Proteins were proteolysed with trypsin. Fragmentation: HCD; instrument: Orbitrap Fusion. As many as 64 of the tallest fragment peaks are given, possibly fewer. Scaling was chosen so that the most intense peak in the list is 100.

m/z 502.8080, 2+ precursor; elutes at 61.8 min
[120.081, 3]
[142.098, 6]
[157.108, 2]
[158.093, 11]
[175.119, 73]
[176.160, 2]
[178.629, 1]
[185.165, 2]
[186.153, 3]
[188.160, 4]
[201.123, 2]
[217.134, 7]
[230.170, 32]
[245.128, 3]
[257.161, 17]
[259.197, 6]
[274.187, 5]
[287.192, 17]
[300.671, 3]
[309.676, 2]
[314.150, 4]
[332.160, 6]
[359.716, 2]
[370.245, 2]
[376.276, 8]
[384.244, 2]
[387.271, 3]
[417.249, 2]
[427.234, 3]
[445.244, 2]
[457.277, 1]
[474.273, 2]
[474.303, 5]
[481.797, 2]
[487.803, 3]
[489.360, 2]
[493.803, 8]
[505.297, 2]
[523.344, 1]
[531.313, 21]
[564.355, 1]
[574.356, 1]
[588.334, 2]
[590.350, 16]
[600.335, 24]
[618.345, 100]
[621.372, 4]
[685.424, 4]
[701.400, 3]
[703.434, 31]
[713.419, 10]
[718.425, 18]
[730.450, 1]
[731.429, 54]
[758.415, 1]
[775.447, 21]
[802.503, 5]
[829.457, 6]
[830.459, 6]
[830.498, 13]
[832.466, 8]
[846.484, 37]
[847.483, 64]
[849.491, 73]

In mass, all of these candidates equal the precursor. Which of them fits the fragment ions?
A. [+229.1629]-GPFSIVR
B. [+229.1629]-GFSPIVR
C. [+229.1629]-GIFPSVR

A: [+229.1629]-GPFSIVR. Matches among the b and y ions: 13 for A, 9 for B and 7 for C.

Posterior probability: 99%
What each peak is: {"120.081": "Imm-F", "157.108": "y(1)-H2O", "158.093": "y(1)-NH3", "175.119": "y(1)", "201.123": "int. SI", "217.134": "int. PF-CO", "230.170": "cleaved tag", "245.128": "int. PF", "257.161": "y(2)-NH3", "259.197": "a(1)", "274.187": "y(2)", "287.192": "b(1)", "314.150": "int. PFS-H2O", "332.160": "int. PFS", "359.716": "y(6)++", "370.245": "y(3)-NH3", "384.244": "b(2)", "387.271": "y(3)", "445.244": "int. PFSI", "457.277": "y(4)-NH3", "474.303": "y(4)", "493.803": "precursor-H2O++", "531.313": "b(3)", "590.350": "a(4)", "600.335": "b(4)-H2O", "618.345": "b(4)", "621.372": "y(5)", "701.400": "y(6)-NH3", "703.434": "a(5)", "713.419": "b(5)-H2O", "718.425": "y(6)", "731.429": "b(5)", "802.503": "a(6)", "830.498": "b(6)"}